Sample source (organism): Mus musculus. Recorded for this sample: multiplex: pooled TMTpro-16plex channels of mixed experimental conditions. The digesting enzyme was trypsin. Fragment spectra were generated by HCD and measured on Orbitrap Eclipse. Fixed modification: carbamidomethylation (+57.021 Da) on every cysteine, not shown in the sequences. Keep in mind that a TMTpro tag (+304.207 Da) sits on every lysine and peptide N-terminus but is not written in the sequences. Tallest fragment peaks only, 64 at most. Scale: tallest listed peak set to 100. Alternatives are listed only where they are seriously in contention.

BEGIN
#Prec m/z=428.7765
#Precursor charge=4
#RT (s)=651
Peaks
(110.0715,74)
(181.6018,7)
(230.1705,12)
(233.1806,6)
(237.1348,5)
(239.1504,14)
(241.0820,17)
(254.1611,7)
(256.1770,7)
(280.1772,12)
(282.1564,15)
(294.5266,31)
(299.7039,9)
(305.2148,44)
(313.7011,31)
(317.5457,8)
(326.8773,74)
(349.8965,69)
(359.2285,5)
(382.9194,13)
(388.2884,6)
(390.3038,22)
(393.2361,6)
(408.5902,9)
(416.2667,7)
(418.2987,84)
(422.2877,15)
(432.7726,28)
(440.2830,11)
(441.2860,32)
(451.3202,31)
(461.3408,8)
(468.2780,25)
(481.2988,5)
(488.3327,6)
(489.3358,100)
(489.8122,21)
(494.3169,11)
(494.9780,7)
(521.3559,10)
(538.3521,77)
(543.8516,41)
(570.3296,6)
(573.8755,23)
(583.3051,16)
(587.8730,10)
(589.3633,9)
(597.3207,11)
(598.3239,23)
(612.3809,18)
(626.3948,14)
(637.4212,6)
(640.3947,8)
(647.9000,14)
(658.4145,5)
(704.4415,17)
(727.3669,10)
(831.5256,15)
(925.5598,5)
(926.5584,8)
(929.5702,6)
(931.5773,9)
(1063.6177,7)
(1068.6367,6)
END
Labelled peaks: 451.3202 y1 +K; 538.3521 y2 +S; 637.4212 y3 +V; 831.5256 y5 +PP; 416.2667 y5^2+; 494.3169 y6^2+ +R; 543.8516 y7^2+ +V; 612.3809 y8^2+ +H; 408.5902 y8^3+; 647.9000 y9^2+ +A; 418.2987 b1 +L; 489.3358 b2 +A; 626.3948 b3 +H; 313.7011 b3^2+; 441.2860 b5^2+ +VR; 294.5266 b5^3+; 489.8122 b6^2+ +P; 326.8773 b6^3+; 359.2285 b7^3+ +P; 587.8730 b8^2+ +V; 432.7726 b5-17^2+; 481.2988 b6-17^2+; 390.3038 a1; 461.3408 a2; 237.1348 int(HV); 254.1611 int(RP); 256.1770 int(VR); 393.2361 int(HVR); 110.0715 H immonium; 305.2148 tag ion
Peptide candidates:
1) LAHVRPPVSK [99%]
PTMs: only the fixed ones
Formula: C66[13C]14H136N18[15N]4O18
Monoisotopic mass: 1711.0754 Da
Precursor mass error: +0.9 ppm
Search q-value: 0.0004